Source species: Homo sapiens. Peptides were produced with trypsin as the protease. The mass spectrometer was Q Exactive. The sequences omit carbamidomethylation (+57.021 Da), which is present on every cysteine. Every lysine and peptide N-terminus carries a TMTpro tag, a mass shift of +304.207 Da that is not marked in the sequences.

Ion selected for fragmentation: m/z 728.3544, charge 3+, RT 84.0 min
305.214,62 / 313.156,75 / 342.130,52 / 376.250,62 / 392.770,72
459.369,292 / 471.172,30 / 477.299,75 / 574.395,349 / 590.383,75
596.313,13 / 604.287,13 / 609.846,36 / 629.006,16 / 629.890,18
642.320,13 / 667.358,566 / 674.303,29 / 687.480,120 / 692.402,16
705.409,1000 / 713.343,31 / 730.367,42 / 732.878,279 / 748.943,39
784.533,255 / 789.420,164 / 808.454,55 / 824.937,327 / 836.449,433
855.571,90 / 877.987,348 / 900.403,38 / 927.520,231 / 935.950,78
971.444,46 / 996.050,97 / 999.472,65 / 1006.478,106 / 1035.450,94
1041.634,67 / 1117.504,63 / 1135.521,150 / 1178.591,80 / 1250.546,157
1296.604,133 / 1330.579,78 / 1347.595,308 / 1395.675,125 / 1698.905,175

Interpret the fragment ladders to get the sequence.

The precursor ion (m/z 728.3544, charge 3+) has a neutral mass of 2182.041 Da.

y series, read from the C-terminus, beginning at water plus a proton (19.018):
y2 313.156: +294.138 = tentatively F + F
y(n) 730.367: +417.211 = a gap (residues unknown)
y(n) 1006.478: +276.111 = a gap (could be E + F, in either order)
y(n) 1135.521: +129.043 = E
y(n) 1250.546: +115.025 = D
y(n) 1347.595: +97.049 = P
Gap from the last y ion to MH+: 835.45 = a gap (residues unknown)

b fragments, read from the N-terminus, starting with one proton (1.007):
b1 376.250: +375.243 = A with the terminal +304.21
b2 477.299: +101.049 = T
b3 590.383: +113.084 = L/I
b4 705.409: +115.026 = D
b5 836.449: +131.040 = M

Combined: ATLDMPDE<276.111><417.211><294.138>. These steps give only the mass of each gap. L stands for leucine or isoleucine, which have the same mass.

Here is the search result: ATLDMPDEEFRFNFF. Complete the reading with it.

- EF: calculated 276.111, observed 276.111
- RFN: calculated 417.212, observed 417.211
- FF: calculated 294.137, observed 294.138
The peptide's calculated mass is 2182.037 Da.

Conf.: 99%
Assignments: 305.214 tag ion, 313.156 y2, 342.130 internal PDE, 376.250 b1, 471.172 internal PDEE, 477.299 b2, 590.383 b3, 674.303 y10(2+), 705.409 b4, 713.343 y5-NH3, 730.367 y5, 808.454 a5, 836.449 b5, 935.950 b13(2+), 1006.478 y7, 1117.504 y8-H2O, 1135.521 y8, 1250.546 y9, 1330.579 y10-NH3, 1347.595 y10